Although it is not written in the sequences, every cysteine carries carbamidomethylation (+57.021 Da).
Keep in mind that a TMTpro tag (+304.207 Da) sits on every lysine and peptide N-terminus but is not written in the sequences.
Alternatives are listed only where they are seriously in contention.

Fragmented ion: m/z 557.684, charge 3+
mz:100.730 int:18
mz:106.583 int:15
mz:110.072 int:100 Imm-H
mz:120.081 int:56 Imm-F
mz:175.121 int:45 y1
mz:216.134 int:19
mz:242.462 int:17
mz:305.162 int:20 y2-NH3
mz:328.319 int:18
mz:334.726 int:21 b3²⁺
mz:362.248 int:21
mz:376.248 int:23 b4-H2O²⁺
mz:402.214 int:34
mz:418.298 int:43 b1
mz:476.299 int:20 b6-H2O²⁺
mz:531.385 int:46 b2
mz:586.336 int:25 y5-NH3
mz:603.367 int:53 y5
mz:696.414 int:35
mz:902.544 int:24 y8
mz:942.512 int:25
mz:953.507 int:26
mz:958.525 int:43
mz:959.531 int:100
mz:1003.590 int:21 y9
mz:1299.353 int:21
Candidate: LLHTISVPALFR - 0.99
Modifications: only the fixed ones; Molecular formula: C73[13C]7H132N18[15N]2O18; Calculated monoisotopic mass: 1670.0204 Da; Share of listed intensity explained: 56%; Protein match: Biogenesis of lysosome-related organelles complex 1 subunit 4 (Bloc1s4, Q8VED2); Order not shown by the fragments: I5-V7, P8-F11

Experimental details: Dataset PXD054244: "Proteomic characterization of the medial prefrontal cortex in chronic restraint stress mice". Taxon: Mus musculus. Experimental condition: material: medial prefrontal cortex. Digested with trypsin. Recorded on Orbitrap Fusion Lumos.